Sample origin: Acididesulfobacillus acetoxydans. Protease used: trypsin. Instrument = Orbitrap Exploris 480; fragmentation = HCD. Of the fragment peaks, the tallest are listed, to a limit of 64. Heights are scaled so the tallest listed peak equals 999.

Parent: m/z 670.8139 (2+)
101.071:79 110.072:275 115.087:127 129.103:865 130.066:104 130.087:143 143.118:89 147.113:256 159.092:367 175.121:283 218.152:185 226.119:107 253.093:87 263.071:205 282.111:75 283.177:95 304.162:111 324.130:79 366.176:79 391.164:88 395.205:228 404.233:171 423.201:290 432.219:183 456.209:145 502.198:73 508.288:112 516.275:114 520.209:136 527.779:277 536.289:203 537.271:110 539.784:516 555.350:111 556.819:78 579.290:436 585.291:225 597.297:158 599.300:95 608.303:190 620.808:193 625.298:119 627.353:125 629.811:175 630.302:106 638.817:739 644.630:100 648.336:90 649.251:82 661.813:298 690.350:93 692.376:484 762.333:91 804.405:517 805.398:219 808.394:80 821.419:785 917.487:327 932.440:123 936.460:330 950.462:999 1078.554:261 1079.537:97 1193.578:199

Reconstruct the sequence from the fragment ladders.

Precursor neutral mass is 1339.613 Da (m/z 670.8139, charge state 2+).

y ladder, starting at 19.018 for water plus a proton, read from the C-terminus:
y1 175.121: +156.103 = R
y2 304.162: +129.041 = E
y3 432.219: +128.057 = Q
y4 579.290: +147.071 = F
y5 692.376: +113.086 = L/I
y6 821.419: +129.043 = E
y7 950.462: +129.043 = E
y8 1078.554: +128.092 = K
y9 1193.578: +115.024 = D
Remaining mass between the last y ion and MH+: 147.04 = M(+15.99)

Stepping through the b ions from the N-terminus, beginning from a proton (1.007):
b2 263.071: +262.064 = a gap (could be D + M(+15.99), or M + M, in either order)
b3 391.164: +128.093 = K
b4 520.209: +129.045 = E
b5 649.251: +129.042 = E
b6 762.333: +113.082 = L/I

With a calculated mass of 1339.608 Da, M(+15.99)DKEELFQER is the matched peptide. These steps cannot tell L from I.

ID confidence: firm
Identified fragments: 950.462 y7; 821.419 y6; 638.817 prec-CH4SO 2+; 804.405 y6-NH3; 539.784 y8 2+; 692.376 y5; 579.290 y4; 661.813 prec-H2O 2+; 175.121 y1; 1078.554 y8; 263.071 b2; 1193.578 y9; 432.219 y3; 597.297 y9 2+; 456.209 b4-CH4SO; 520.209 b4; 932.440 y7-H2O; 304.162 y2; 762.333 b6; 391.164 b3; 649.251 b5; 101.071 Q immonium; 502.198 b4-H2O